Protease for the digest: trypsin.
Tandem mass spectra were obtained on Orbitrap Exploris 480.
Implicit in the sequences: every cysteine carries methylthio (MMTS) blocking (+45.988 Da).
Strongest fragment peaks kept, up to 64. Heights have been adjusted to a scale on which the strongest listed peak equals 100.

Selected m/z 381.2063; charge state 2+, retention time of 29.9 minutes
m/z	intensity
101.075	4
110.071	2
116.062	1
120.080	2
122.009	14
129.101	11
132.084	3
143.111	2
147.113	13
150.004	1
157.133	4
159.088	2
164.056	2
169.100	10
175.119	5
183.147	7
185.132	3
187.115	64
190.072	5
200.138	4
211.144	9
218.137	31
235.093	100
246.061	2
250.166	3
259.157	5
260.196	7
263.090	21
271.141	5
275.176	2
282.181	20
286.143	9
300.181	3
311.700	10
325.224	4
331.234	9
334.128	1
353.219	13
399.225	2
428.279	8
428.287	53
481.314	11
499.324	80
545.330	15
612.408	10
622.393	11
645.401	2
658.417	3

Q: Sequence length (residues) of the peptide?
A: It has 7 residues.

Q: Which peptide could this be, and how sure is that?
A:
1) CLPAAIK, probable, 95%

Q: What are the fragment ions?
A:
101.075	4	?
110.071	2	?
116.062	1	?
120.080	2	?
122.009	14	a1
129.101	11	y1-18
132.084	3	?
143.111	2	?
147.113	13	y1
150.004	1	?
157.133	4	?
159.088	2	?
164.056	2	?
169.100	10	?
175.119	5	?
183.147	7	LP-28 internal
185.132	3	?
187.115	64	?
190.072	5	?
200.138	4	?
211.144	9	LP internal
218.137	31	?
235.093	100	a2
246.061	2	?
250.166	3	y5^2+
259.157	5	?
260.196	7	y2
263.090	21	b2
271.141	5	?
275.176	2	?
282.181	20	LPA internal
286.143	9	?
300.181	3	?
311.700	10	?
325.224	4	?
331.234	9	y3
334.128	1	?
353.219	13	LPAA internal
399.225	2	?
428.279	8	?
428.287	53	?
481.314	11	?
499.324	80	y5
545.330	15	?
612.408	10	y6
622.393	11	?
645.401	2	?
658.417	3	?